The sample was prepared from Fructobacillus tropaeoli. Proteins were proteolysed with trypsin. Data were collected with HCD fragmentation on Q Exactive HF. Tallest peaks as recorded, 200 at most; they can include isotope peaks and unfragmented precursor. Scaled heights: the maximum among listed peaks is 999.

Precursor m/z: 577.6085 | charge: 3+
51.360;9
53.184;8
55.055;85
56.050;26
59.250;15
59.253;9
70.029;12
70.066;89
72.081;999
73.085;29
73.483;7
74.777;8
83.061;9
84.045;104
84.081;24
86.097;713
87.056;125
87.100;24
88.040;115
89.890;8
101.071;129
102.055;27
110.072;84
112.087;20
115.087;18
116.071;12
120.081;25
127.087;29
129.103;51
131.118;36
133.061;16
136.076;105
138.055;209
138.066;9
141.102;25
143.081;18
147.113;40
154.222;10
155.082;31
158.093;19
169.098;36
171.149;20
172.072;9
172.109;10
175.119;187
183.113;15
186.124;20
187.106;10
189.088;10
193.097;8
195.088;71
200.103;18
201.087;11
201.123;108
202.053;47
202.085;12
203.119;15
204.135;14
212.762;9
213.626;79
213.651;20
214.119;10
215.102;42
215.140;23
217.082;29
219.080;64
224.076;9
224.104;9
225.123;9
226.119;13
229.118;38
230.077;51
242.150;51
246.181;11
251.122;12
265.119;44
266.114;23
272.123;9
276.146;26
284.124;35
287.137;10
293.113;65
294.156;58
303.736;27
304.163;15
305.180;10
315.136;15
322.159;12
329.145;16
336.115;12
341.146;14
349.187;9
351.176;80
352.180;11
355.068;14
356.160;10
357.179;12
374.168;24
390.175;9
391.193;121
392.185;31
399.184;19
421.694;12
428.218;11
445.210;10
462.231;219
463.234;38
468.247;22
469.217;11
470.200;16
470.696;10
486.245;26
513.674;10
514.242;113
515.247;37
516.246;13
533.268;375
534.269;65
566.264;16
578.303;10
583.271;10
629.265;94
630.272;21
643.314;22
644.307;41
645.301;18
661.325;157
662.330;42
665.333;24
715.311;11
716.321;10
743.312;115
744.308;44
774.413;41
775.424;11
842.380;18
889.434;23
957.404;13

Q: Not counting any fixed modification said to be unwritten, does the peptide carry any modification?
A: No, none to report.

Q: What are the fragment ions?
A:
mz,ion
72.081,imm. V
73.085,imm. V+i
84.045,imm. E-H2O
86.097,imm. L/I
87.056,imm. N
87.100,imm. L/I+i
88.040,imm. D
101.071,imm. Q
102.055,imm. E
110.072,imm. H
112.087,imm. R-NH3
115.087,internal-AA-CO
136.076,imm. Y
143.081,internal-AA
158.093,y1-NH3
172.109,internal-QA-CO
175.119,y1
186.124,internal-NV-CO
187.106,internal-VD-CO
189.088,internal-SE-CO
195.088,b2
200.103,internal-QA
201.123,internal-DL-CO
214.119,internal-NV
215.102,internal-VD
217.082,internal-SE
229.118,internal-DL
230.077,internal-DN
242.150,internal-LQ
276.146,b3-H2O
287.137,y2-NH3
294.156,b3
304.163,y2
315.136,b6²⁺
322.159,y6-H2O²⁺
329.145,internal-DNV
351.176,b4
352.180,b4+i
357.179,internal-DLQ
374.168,y3-NH3
391.193,y3
421.694,b8²⁺
445.210,y4-NH3
462.231,y4
463.234,y4+i
470.200,b9-H2O²⁺
486.245,y9-NH3²⁺
514.242,b5
515.247,b5+i
516.246,b5+2i
533.268,y5
534.269,y5+i
629.265,b6
630.272,b6+i
643.314,y6-H2O
644.307,y6-NH3
661.325,y6
662.330,y6+i
715.311,a7
716.321,a7+i
743.312,b7
774.413,y7
842.380,b8
889.434,y8
957.404,b9

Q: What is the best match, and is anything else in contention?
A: HGVGYDNVDLQAASER
Confidence: 0.99